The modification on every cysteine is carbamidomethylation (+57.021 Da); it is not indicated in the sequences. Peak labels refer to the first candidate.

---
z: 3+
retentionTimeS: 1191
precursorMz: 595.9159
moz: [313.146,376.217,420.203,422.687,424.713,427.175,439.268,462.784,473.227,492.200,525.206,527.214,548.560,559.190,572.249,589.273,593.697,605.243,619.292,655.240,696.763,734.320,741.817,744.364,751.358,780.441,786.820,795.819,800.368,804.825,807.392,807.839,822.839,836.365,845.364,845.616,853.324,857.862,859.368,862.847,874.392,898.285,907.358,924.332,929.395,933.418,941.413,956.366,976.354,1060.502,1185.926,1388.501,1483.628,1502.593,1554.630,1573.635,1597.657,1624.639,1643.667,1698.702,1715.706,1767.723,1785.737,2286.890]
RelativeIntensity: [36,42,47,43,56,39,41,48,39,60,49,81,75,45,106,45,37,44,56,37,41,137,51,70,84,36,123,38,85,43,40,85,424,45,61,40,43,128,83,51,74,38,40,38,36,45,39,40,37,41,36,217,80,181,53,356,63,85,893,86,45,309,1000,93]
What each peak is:
- 376.217: y4
- 734.320: y7 +DEN
- 933.418: y9 +AQ
- 1388.501: y13
- 786.820: y15^2 +AL
- 1643.667: y16 +A
- 548.560: y16^3
- 857.862: y17^2 +A
- 853.324: b9
- 473.227: y5-NH3
- 845.364: y8-NH3
- 422.687: y8-H2O^2
- 1554.630: y15-H2O
- 1785.737: p
Interpretation: AAAALSSLDAQDENATGK with an iron(III) ion in place of three protons (+52.911 Da) (unlocalised) [40%]
Neutral mass: 1784.726 Da

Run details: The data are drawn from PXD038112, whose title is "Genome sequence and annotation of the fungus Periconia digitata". In terms of species, the sample is from Periconia digitata. Conditions of this sample: strain: Y3 (CNCM I-4278); material: mycelium. Proteins were cut into peptides with trypsin. Spectra from timsTOF Pro.